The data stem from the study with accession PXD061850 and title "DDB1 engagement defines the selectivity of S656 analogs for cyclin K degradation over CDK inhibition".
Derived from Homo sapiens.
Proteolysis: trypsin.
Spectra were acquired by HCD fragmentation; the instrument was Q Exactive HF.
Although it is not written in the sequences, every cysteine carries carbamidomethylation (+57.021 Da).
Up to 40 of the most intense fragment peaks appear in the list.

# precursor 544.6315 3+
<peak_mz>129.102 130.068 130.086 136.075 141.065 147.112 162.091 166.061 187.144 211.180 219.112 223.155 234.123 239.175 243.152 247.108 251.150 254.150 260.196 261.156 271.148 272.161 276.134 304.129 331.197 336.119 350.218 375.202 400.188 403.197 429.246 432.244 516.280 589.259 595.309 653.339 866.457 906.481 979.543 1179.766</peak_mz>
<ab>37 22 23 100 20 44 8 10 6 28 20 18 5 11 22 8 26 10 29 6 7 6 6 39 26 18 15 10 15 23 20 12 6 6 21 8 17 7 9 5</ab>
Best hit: [+26.0157]-GGYVLHIGTIYGDLK
Reliability: 90%
Not ruled out: -
Modified residues: an acetaldehyde adduct on the N-terminus
Precursor mass error: +0.5 ppm
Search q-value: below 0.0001
Organism: Homo sapiens
Measured neutral mass: 1630.873 Da
Fragment matches: {"129.102": "y1-H2O", "130.086": "y1-NH3", "136.075": "Imm-Y", "141.065": "b2", "147.112": "y1", "223.155": "int LH-CO", "251.150": "int LH", "254.150": "int IGT-H2O", "260.196": "y2", "272.161": "int IGT", "276.134": "a3", "304.129": "b3", "336.119": "int YGD", "350.218": "int VLH", "375.202": "a4", "403.197": "b4", "432.244": "y4", "516.280": "b5", "595.309": "y5", "653.339": "b6", "866.457": "y8", "906.481": "b9-H2O", "979.543": "y9"}